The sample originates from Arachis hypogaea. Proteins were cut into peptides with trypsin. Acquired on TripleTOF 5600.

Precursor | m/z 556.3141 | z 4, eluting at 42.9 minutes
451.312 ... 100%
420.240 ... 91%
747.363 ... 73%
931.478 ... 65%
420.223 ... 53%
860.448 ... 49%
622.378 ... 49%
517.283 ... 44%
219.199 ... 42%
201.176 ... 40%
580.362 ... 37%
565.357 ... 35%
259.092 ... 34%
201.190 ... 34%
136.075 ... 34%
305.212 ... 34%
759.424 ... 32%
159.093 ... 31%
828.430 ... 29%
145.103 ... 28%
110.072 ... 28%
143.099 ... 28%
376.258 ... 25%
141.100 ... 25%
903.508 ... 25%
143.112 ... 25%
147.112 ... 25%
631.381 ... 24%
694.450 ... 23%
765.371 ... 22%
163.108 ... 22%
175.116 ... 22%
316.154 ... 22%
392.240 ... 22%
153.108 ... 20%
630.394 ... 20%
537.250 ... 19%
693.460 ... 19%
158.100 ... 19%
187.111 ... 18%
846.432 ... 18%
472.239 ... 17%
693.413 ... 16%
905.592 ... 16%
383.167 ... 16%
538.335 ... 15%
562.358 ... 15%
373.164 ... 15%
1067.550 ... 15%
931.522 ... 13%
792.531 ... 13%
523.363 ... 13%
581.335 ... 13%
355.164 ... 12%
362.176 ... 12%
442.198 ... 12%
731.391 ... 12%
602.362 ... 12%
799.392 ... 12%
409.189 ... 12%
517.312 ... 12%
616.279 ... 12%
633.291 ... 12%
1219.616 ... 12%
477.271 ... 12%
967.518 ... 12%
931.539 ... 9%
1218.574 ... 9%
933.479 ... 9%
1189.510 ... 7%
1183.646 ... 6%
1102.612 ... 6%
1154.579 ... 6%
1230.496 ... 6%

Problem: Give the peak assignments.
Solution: 451.312: y1, 420.240: b1, 517.283: b2, 580.362: y2, 305.212: whole tag, 759.424: b4, 828.430: b5-H2O, 316.154: int. SID, 392.240: a1, 630.394: b3, 693.460: y3, 846.432: b5, 905.592: y5, 562.358: y2-H2O, 792.531: y4, 602.362: a3, 1218.574: b9

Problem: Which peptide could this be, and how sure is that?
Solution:
* (itraq8)-DPLESIDSGVLVIEK(itraq8) (99%)

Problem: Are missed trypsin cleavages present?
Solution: It has none.

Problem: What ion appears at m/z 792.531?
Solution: That peak, m/z 792.531, is y4: the last 4 residues (VIEK), charge 1+.